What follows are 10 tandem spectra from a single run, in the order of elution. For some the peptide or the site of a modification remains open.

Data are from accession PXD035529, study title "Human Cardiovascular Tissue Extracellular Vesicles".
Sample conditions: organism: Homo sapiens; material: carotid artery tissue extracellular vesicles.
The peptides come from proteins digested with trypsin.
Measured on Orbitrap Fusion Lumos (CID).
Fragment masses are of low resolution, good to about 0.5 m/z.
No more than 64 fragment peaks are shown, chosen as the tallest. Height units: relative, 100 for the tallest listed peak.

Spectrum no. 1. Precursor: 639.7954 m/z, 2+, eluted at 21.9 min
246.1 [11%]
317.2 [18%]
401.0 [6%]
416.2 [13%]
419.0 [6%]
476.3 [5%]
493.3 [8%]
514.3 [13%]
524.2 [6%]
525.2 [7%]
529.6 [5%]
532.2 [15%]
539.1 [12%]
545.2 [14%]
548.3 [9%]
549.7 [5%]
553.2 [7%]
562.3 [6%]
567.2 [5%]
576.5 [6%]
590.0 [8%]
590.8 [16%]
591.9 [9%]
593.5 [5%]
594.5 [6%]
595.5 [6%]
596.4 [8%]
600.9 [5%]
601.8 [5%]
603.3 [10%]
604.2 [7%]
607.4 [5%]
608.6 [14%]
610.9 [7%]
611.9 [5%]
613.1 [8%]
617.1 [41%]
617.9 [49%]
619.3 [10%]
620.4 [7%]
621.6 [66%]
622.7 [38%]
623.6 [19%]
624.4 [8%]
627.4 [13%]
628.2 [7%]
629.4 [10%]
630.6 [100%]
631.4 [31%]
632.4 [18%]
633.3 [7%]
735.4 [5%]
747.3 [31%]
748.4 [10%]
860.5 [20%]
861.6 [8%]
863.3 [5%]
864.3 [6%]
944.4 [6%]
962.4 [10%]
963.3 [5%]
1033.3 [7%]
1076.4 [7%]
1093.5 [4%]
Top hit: SDSELN[+0.9840]SEVAAR
Certainty: 0.98
Intensity explained: 39%
Bond coverage: 8 of 11
Organism: Homo sapiens
Labelled peaks: 246.1 y2 +AR, 317.2 y3 +A, 416.2 y4 +V, 545.2 y5 +E, 632.4 y6 +S, 747.3 y7 +N[+0.9840], 860.5 y8 +L, 596.4 y11^2+ +DSE, 419.0 b4, 532.2 b5 +L, 863.3 b8 +N[+0.9840]SE, 962.4 b9 +V, 401.0 b4-18, 514.3 b5-18, 944.4 b9-18, 619.3 a6, 630.6 p-18^2+, 633.3 y6 iso1, 748.4 y7 iso1, 861.6 y8 iso1, 963.3 b9 iso1

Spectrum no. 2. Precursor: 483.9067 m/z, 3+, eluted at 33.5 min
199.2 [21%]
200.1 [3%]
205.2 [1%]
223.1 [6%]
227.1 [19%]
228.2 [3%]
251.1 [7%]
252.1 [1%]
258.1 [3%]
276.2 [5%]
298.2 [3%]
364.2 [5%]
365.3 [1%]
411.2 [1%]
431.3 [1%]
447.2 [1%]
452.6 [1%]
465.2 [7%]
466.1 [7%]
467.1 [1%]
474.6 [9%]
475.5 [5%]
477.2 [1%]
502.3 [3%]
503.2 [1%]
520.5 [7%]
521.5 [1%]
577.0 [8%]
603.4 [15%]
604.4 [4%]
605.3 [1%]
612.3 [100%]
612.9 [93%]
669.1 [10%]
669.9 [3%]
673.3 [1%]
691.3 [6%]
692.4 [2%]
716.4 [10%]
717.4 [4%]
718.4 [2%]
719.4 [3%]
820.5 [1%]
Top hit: IIALGHSGFEM[+31.9898]DK
Certainty: 0.80
Labelled peaks: 520.5 y9^2+, 577.0 y10^2+ +L, 612.3 y11^2+ +A, 669.1 y12^2+ +I, 227.1 b2 +II, 298.2 b3 +A, 603.4 y11-18^2+, 199.2 a2

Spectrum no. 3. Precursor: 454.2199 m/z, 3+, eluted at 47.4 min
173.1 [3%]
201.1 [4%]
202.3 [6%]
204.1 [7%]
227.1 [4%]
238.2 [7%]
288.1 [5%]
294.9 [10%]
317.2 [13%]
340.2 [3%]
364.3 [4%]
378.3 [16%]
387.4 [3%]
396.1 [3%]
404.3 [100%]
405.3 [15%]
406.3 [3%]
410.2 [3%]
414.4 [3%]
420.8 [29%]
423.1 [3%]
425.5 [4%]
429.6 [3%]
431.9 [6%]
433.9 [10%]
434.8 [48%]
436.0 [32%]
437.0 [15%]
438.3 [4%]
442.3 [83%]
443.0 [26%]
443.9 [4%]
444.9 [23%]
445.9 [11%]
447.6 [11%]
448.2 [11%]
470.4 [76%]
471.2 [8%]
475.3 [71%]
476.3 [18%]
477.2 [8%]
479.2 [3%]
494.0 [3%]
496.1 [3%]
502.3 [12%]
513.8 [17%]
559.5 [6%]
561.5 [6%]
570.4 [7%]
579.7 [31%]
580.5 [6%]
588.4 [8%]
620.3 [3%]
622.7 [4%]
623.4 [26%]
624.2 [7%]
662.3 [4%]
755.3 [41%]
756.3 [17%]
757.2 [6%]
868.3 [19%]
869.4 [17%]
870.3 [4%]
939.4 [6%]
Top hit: EDLHDM[+31.9898]LASLGK
Certainty: 0.85
Intensity explained: 57%
Bond coverage: 7 of 11
Labelled peaks: 204.1 y2 +GK, 317.2 y3 +L, 404.3 y4 +S, 475.3 y5 +A, 588.4 y6 +L, 294.9 y6^2+, 433.9 y8^2+ +DM[+31.9898], 502.3 y9^2+ +H, 479.2 b8^2+, 579.7 b10^2+ +SL, 227.1 b2-18, 340.2 b3-18, 755.3 b6-18, 378.3 b6-18^2+, 868.3 b7-18, 434.8 b7-18^2+, 939.4 b8-18, 470.4 b8-18^2+, 513.8 b9-18^2+, 448.2 p-18^3+, 405.3 y4 iso1, 476.3 y5 iso1, 756.3 b6-18 iso1

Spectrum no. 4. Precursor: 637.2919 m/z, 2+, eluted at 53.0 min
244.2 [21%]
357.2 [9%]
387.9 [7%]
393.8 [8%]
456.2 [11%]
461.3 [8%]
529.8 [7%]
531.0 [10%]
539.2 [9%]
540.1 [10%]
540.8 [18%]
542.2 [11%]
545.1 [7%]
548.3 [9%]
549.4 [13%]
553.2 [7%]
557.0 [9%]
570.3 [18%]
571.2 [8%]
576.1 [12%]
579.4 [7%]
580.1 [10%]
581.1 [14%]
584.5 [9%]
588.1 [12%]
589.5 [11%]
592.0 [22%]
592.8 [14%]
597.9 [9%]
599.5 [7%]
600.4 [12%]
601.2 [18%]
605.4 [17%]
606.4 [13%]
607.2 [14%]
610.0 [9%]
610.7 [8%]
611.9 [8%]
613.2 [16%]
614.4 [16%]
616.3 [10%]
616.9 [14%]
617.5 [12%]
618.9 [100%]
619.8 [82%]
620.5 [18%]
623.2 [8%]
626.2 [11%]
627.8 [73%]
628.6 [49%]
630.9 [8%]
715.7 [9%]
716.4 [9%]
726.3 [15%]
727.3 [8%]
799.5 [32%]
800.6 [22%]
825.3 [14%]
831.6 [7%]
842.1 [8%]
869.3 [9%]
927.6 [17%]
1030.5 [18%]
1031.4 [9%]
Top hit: YDGLVGM[+31.9898]FDPK
Certainty: 0.40
Labelled peaks: 244.2 y2 +PK, 726.3 y6, 825.3 y7 +V, 548.3 b5, 605.4 b6 +G, 1030.5 b9 +M[+31.9898]FD, 727.3 y6 iso1, 1031.4 b9 iso1

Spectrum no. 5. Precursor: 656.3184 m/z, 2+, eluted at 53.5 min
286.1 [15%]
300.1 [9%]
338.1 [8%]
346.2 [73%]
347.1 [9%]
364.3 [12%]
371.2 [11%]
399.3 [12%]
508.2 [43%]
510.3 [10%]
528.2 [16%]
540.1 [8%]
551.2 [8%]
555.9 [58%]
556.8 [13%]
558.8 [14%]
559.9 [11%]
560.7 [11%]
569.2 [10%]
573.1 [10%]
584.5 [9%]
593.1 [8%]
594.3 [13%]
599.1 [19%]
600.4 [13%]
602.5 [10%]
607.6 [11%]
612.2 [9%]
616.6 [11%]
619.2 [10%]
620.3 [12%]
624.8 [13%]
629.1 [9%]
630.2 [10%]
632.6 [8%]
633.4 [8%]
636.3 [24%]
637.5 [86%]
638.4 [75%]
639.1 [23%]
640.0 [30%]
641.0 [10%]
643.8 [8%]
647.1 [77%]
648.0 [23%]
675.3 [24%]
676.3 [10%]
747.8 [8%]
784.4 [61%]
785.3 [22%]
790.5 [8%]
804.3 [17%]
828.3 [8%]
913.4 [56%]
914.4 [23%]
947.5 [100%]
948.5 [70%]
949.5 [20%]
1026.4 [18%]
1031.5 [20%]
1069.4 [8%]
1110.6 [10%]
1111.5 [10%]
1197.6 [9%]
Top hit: VGEIEFEGLM[+31.9898]R
Certainty: 0.90
Intensity explained: 37%
Bond coverage: 6 of 10
Organism: Homo sapiens
Labelled peaks: 338.1 y2 +M[+31.9898]R, 508.2 y4 +GL, 637.5 y5 +E, 784.4 y6 +F, 913.4 y7 +E, 1026.4 y8 +I, 286.1 b3 +VGE, 399.3 b4 +I, 528.2 b5 +E, 675.3 b6 +F, 804.3 b7 +E, 620.3 y5-17, 510.3 b5-18, 371.2 a4, 647.1 p-18^2+, 676.3 b6 iso1, 785.3 y6 iso1, 914.4 y7 iso1

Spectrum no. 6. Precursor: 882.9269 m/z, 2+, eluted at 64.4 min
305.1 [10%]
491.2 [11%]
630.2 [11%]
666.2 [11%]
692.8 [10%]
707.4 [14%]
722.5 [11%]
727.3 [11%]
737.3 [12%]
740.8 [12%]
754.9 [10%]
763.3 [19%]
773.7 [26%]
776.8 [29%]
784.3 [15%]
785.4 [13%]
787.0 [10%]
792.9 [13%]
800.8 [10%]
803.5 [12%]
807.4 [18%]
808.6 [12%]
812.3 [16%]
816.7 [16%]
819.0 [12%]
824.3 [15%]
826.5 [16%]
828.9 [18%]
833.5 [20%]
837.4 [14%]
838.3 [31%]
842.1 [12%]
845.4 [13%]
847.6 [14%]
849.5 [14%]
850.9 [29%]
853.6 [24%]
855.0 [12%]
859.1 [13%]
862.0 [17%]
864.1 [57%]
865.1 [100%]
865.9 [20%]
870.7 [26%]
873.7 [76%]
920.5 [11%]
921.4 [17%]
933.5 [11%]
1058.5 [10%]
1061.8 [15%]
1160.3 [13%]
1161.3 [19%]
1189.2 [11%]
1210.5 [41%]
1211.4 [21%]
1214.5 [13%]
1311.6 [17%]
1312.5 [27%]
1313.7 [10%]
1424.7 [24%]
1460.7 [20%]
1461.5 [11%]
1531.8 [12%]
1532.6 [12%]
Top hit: VLQLTSW[+15.9949]DEDAWASK
Certainty: 0.70
Labelled peaks: 305.1 y3 +ASK, 491.2 y4 +W, 921.4 y8, 1210.5 y10 +SW[+15.9949], 1311.6 y11 +T, 1424.7 y12 +L, 776.8 y13^2+ +Q, 833.5 y14^2+ +L, 1460.7 b12, 1531.8 b13 +A, 826.5 b7-18, 873.7 p-18^2+, 1211.4 y10 iso1, 1461.5 b12 iso1, 1532.6 b13 iso1

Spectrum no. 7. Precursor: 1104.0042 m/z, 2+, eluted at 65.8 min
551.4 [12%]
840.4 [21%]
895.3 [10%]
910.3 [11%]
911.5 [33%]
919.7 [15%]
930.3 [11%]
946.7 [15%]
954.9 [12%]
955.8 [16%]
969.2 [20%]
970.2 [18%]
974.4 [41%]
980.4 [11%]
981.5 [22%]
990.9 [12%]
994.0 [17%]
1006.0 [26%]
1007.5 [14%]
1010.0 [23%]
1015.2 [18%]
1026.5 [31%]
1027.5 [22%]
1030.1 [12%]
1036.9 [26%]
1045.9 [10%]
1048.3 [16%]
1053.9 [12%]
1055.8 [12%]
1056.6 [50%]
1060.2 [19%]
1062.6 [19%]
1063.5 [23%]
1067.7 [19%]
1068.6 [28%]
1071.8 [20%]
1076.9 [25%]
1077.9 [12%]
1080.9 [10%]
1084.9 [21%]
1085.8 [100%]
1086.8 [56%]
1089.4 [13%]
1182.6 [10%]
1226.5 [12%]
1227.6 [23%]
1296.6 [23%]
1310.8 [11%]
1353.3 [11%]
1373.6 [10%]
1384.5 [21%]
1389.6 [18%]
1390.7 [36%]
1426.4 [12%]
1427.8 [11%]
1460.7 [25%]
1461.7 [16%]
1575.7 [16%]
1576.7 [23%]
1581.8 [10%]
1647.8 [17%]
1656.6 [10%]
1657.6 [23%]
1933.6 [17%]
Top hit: IM[+15.9949]NGEADAM[+31.9898]SLDGGFVYIAGK
Certainty: 0.90
Intensity explained: 24%
Bond coverage: 9 of 20
Organism: Homo sapiens
Labelled peaks: 551.4 y5, 911.5 y9, 1026.5 y10 +D, 1226.5 y12 +SL, 1389.6 y13 +M[+31.9898], 1460.7 y14 +A, 1575.7 y15 +D, 974.4 y19^2+, 981.5 b9, 1068.6 b10 +S, 1296.6 b12 +LD, 1656.6 b16, 1027.5 y10 iso1, 1461.7 y14 iso1

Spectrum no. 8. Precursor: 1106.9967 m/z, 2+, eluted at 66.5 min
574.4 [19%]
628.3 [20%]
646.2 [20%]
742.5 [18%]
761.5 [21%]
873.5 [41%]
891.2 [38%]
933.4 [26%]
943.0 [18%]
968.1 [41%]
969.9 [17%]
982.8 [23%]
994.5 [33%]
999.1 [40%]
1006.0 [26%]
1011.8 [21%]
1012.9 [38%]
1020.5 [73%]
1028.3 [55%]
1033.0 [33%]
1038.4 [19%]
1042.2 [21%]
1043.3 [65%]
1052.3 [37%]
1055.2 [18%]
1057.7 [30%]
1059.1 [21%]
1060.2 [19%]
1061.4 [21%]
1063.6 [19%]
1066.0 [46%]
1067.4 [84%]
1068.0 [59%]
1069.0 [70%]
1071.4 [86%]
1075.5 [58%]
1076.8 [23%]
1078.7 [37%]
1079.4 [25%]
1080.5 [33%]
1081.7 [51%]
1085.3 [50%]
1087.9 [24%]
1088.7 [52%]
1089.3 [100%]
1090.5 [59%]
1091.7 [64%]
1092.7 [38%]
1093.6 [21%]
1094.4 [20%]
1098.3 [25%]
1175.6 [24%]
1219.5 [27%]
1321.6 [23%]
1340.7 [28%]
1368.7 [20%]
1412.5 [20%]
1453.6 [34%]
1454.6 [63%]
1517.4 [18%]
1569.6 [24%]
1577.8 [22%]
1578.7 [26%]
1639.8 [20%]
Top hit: M[+15.9949]P[+15.9949]PYDEQTQAFIDAAQEAR
Certainty: 0.20
Next best: M[+15.9949]PP[+15.9949]YDEQTQAFIDAAQEAR, 0.20
Labelled peaks for the first candidate: 574.4 y5, 873.5 y8 +IDA, 1020.5 y9 +F, 1091.7 y10 +A, 1219.5 y11 +Q, 1577.8 y14 +EQT, 994.5 b8, 1340.7 b11 +QAF, 1453.6 b12 +I, 1639.8 b14 +DA, 628.3 y6-17, 1098.3 p-18^2+, 1092.7 y10 iso1, 1578.7 y14 iso1

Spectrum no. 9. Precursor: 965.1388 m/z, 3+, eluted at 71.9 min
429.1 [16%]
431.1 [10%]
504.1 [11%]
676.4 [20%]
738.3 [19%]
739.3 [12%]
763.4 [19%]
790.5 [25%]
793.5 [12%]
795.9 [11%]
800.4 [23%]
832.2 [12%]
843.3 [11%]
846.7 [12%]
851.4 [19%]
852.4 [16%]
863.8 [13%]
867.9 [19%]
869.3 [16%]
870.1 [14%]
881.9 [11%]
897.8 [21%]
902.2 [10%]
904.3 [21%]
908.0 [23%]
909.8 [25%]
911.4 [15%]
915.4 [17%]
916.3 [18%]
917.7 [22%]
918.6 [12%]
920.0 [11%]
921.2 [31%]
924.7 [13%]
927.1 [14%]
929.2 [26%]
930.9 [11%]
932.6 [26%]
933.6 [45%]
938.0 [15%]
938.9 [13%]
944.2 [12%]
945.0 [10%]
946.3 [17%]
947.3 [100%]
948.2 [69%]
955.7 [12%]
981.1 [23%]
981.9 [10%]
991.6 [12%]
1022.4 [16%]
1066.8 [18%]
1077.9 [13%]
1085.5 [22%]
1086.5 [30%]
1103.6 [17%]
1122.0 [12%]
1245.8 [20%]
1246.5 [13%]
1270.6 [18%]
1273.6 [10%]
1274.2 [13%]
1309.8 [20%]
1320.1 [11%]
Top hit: VHLTPVEGVPDSDYINASFINGYQEK isolated at M+1
Certainty: 0.45
Next best: VHLTPVEGVPDSDYINASFIN[+0.9840]GYQEK, 0.05
Labelled peaks for the first candidate: 738.3 y6, 851.4 y7 +I, 1085.5 y9 +SF, 1270.6 y11 +NA, 981.1 y17^2+, 932.6 y16^2+ or b9

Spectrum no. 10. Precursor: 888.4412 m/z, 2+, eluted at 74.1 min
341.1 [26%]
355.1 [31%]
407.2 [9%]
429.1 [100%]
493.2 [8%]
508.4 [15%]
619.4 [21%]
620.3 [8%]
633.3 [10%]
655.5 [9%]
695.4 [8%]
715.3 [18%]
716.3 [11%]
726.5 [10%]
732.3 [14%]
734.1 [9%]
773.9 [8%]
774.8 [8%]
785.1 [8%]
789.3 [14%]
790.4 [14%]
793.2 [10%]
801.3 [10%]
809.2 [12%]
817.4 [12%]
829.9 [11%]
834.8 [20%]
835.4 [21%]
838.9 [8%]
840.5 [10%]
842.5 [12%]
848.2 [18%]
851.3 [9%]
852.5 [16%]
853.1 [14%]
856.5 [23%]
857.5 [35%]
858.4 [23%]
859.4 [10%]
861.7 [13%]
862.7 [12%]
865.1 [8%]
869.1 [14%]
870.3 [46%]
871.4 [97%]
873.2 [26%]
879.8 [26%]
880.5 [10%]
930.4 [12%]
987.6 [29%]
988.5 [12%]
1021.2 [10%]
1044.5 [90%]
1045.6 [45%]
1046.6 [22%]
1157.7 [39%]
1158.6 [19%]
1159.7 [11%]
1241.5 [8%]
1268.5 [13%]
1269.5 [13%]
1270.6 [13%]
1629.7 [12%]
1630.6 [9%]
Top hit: VNEM[+31.9898]IIGGGM[+15.9949]AFTFLK
Certainty: 0.85
Intensity explained: 38%
Bond coverage: 10 of 15
Organism: Homo sapiens
Labelled peaks: 407.2 y3 +FLK, 508.4 y4 +T, 655.5 y5 +F, 726.5 y6 +A, 930.4 y8 +GM[+15.9949], 987.6 y9 +G, 1044.5 y10 +G, 1157.7 y11 +I, 838.9 y15^2+, 619.4 b5, 732.3 b6 +I, 789.3 b7 +G, 1268.5 b12, 1629.7 b15 +TFL, 856.5 y7-17, 715.3 b6-17, 879.8 p-18^2+, 620.3 b5 iso1, 716.3 b6-17 iso1, 988.5 y9 iso1, 1045.6 y10 iso1, 1158.6 y11 iso1, 1269.5 b12 iso1, 1630.6 b15 iso1